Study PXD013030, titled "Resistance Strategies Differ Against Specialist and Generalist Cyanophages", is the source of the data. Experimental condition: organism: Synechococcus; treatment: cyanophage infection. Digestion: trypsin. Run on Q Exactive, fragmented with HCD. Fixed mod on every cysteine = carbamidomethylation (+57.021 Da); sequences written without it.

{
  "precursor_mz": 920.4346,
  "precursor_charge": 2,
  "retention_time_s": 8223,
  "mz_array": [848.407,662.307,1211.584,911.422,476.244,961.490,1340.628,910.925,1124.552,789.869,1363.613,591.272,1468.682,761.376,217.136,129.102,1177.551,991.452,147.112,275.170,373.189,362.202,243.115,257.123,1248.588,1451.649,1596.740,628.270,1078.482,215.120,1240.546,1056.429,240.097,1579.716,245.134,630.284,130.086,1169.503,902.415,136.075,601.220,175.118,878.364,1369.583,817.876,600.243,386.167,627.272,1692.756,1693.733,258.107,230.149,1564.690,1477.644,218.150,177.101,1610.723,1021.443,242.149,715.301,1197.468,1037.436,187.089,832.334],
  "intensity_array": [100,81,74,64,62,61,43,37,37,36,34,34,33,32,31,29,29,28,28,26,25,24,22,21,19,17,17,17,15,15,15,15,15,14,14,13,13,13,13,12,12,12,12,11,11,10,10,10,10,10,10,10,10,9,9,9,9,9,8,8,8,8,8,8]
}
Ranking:
#1 TKLQEAINAEDYDAMK, highly likely, 90%
Precursor mass error: -9.4 ppm | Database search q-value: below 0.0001 | Measured neutral mass: 1838.855 Da | Order not fixed by the main ion series: T1-K2, L3-Q4, N8-D11, Y12-M15
Ions assigned: 129.102 [y1-H2O], 130.086 [y1-NH3], 136.075 [imm(Y)], 147.112 [y1], 230.149 [b2], 627.272 [y5], 911.422 [precursor-H2O^2], 1056.429 [y9], 1169.503 [y10], 1240.546 [y11], 1369.583 [y12], 1610.723 [y14]
Further peaks fit a co-eluting peptide: MIQQESYLSVADNSGAK, 2+, precursor 920.94. Ions: 218.150 [y2], 275.170 [y3], 362.202 [y4], 373.189 [b3], 476.244 [y5], 591.272 [y6], 630.284 [b5], 662.307 [y7], 761.376 [y8], 848.407 [y9], 961.490 [y10], 1124.552 [y11], 1211.584 [y12], 1340.628 [y13], 1468.682 [y14], 1596.740 [y15]